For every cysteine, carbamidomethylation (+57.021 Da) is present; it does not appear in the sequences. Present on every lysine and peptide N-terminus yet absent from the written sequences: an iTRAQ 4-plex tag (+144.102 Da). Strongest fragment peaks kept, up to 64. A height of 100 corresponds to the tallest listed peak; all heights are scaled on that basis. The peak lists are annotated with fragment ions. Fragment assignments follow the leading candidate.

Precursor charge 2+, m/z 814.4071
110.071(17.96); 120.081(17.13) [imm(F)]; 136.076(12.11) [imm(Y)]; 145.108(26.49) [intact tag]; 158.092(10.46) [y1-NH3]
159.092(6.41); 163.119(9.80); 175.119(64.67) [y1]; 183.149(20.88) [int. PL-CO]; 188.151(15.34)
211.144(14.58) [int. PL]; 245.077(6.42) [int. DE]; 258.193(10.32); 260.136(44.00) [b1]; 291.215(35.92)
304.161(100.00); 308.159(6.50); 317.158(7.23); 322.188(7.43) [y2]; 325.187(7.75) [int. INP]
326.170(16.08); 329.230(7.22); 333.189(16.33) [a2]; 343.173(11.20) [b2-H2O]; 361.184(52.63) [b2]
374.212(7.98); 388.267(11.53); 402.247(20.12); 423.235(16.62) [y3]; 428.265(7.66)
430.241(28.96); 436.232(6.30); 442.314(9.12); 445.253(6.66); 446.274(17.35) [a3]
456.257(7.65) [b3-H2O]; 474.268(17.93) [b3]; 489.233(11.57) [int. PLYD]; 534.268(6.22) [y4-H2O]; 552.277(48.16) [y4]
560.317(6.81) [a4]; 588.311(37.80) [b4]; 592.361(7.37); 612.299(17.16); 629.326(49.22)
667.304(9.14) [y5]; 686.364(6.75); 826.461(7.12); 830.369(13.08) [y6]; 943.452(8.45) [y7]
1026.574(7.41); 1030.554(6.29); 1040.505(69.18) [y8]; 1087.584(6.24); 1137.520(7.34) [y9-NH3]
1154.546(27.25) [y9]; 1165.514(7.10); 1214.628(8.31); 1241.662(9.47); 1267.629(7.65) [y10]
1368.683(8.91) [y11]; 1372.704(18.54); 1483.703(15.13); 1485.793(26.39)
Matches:
* DTINPLYDETFR | 99%
Modified residues: only the fixed ones
Theoretical neutral mass: 1626.8011 Da
Matched intensity: 55%
Backbone bonds with an ion: 11 of 11
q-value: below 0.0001
Precursor neutral mass: 1626.800 Da

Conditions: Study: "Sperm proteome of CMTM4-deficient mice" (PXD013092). organism=Mus musculus. Proteolysis was carried out with trypsin. Tandem mass spectra were obtained on Q Exactive.